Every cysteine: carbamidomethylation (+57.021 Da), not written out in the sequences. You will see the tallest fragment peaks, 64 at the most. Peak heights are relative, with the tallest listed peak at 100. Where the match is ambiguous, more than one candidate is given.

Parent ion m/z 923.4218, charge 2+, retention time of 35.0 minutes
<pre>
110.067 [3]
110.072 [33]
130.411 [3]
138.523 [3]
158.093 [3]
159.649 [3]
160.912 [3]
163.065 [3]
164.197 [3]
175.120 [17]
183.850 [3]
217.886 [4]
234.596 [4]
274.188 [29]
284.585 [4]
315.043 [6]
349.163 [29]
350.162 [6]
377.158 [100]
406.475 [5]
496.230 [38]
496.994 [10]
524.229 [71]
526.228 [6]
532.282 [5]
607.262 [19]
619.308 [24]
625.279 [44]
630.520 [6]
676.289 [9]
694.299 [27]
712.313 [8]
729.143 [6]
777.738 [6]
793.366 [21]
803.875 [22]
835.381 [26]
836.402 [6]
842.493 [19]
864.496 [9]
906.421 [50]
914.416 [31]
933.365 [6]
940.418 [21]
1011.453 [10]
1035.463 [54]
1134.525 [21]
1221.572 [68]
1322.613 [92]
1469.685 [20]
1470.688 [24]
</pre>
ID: [Gln->pyro-Glu]-QQHFTSVEASESEEVR, 99%
Chemical formula: C77H116N22O31
From protein: Calpain small subunit 2 (CAPNS2, Q96L46)
Residues whose order the peaks leave open: Q1-Q2, S10-E11
Identified fragments: b3+ (377.158); y12+ (1322.613); b4+ (524.229); y11+ (1221.572); y9+ (1035.463); y8+ (906.421); b5+ (625.279); a4+ (496.230); imm. H (110.072); precursor-H2O++ (914.416); a3+ (349.163); y2+ (274.188); b6-H2O+ (694.299); y7+ (835.381); y13+ 13C (1470.688); y5+ (619.308); y14++ (803.875); y10+ (1134.525); b8+ (940.418); b7-H2O+ (793.366); y13+ (1469.685); b5-H2O+ (607.262); y1+ (175.120); b9+ (1011.453); b6+ (712.313); y4+ (532.282); y1-NH3+ (158.093)

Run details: Taxonomy: Homo sapiens. Method used for fragmentation: HCD.